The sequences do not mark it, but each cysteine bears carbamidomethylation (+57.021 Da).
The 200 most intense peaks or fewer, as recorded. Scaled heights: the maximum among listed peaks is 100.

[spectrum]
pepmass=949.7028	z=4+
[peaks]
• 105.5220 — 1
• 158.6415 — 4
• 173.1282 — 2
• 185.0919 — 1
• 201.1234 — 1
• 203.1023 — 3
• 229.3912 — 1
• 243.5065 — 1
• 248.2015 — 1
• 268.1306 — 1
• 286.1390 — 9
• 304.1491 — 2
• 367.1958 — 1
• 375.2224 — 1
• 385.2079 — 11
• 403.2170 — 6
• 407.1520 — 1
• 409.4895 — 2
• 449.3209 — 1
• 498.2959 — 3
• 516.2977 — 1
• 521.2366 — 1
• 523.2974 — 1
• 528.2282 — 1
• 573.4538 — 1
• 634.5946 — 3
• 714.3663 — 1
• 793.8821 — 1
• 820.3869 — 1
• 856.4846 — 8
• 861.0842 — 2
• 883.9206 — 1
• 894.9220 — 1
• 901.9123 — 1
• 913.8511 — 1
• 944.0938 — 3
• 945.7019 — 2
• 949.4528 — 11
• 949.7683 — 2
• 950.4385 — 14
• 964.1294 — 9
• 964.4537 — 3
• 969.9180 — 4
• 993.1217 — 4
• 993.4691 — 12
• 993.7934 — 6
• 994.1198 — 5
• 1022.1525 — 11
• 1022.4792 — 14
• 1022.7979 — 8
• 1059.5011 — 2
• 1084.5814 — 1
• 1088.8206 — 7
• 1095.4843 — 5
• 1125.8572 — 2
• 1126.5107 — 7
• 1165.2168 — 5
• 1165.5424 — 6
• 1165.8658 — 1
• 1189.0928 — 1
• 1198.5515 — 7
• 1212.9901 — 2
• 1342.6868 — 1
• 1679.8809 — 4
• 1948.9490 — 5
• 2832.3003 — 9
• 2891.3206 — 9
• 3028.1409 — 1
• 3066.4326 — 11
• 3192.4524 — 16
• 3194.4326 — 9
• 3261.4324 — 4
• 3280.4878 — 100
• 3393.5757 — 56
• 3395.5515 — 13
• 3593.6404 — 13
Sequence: TTTVLSESSGPSNTSHSSSPGDSHLSNGLDPVAETAIR [90%]
Mods: none
Molecular formula: C155H251N47O64
Monoisotopic mass: 3794.7831 Da
Intensity explained: 57%
Bonds covered: 13 of 37
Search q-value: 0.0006
Species: Homo sapiens
Precursor neutral mass: 3794.782 Da
Order taken from the database: S6-E7, G10-H16, P20-D22, S23-L25, S26-G28, L29-D30, P31-R38
Peaks accounted for:
- 3280.49: y33
- 3393.58: y34
- 1022.48: y31(3+)+i
- 3593.64: y36
- 385.21: b4-H2O
- 1022.15: y31(3+)
- 286.14: b3-H2O
- 964.13: y29(3+)
- 856.48: y8
- 1198.55: y36(3+)
- 403.22: b4
- 1948.95: y19
- 1679.88: y16
- 993.12: y30(3+)
- 203.10: b2
- 498.30: b5-H2O
- 304.15: b3
- 173.13: TV-CO internal
- 1342.69: y13
- 1084.58: y10
- 375.22: a4
- 714.37: b7-H2O
- 793.88: b16(2+)
- 185.09: b2-H2O
- 516.30: b5
- 201.12: TV internal

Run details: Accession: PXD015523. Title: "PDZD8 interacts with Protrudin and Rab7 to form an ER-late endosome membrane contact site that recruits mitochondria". Material from Homo sapiens was analysed. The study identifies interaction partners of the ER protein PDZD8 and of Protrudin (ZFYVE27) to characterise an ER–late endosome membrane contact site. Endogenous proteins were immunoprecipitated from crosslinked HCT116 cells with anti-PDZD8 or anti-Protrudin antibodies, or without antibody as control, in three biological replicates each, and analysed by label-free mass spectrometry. Enzymatic digestion was performed using trypsin. Source instrument: Q Exactive Plus. The peak lists were processed by MaxQuant, which moves fragments of known charge to their 1+ m/z.